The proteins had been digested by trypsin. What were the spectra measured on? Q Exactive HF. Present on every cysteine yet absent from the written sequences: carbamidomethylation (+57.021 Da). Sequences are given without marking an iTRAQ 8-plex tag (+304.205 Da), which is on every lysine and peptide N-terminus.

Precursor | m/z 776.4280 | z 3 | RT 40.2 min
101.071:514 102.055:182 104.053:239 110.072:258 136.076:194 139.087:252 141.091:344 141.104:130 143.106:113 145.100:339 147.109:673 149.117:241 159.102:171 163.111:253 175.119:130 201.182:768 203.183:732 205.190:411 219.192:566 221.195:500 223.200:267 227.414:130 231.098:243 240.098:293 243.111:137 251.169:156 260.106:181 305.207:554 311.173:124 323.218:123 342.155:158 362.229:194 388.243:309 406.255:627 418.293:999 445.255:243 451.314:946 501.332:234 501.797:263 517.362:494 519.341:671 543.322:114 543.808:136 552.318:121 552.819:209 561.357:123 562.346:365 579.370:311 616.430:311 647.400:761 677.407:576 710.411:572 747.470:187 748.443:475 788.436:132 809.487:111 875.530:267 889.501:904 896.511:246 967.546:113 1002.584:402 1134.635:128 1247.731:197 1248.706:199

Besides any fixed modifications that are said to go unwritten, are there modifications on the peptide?
None to report.

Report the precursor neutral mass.
Mass (neutral) 2326.262 Da, computed as (m/z − 1.00728) × 3.

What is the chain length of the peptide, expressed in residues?
The peptide is 15 residues long.

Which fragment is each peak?
451.31 = y1 +K, 579.37 = y2 +Q, 710.41 = y3 +M, 809.49 = y4 +V, 896.51 = y5 +S, 967.55 = y6 +A, 406.26 = b1 +T, 519.34 = b2 +I, 647.40 = b3 +Q, 889.50 = b5 +QN, 1002.58 = b6 +I, 562.35 = y2-NH3, 501.33 = b2-H2O, 101.07 = imm. Q, 102.06 = imm. E, 104.05 = imm. M

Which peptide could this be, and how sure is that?
TIQQNITEQASVMQK
Confidence: 99%
Likely co-fragmented peptide: LVVMQPEK (2+), giving 517.36 = b2, 616.43 = b3, 677.41 = y3, 747.47 = b4, 875.53 = b5, 1134.64 = y7